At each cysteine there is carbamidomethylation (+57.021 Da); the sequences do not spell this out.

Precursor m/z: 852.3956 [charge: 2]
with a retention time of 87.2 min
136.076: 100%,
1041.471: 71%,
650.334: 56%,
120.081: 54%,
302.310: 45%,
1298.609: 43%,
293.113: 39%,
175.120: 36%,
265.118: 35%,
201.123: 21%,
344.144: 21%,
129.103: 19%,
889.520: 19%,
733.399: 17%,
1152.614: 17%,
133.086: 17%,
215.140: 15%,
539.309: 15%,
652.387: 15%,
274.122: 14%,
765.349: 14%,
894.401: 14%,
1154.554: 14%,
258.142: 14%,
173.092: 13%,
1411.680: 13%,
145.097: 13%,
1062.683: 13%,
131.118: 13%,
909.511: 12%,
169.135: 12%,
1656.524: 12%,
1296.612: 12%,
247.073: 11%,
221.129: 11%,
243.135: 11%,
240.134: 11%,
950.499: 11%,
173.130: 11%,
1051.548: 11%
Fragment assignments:
136.076,Y immonium
1041.471,y8
650.334,y5
120.081,F immonium
1298.609,y11
293.113,b2
175.120,y1
265.118,a2
201.123,SI internal
215.140,LT internal
274.122,CL internal
765.349,y6
894.401,y7
1154.554,y9
1411.680,y12
243.135,EL internal
173.130,SI-CO internal
Peptide: YELGSIFEDTCLTR (confidence 0.90)
Mods: only the fixed ones
Chemical formula: C74H114N18O26S
Precursor mass error: -6.2 ppm
Share of listed intensity explained: 61%
Bond coverage: 8 of 13
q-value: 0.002
Protein's organism: Mus musculus
Observed mass: 1702.777 Da

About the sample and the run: The sample originates from Mus musculus. Sample conditions: material: prostate; treatment: untreated; time: 8 weeks. Cleavage enzyme: trypsin. MS2 spectra: HCD, acquired on Q Exactive.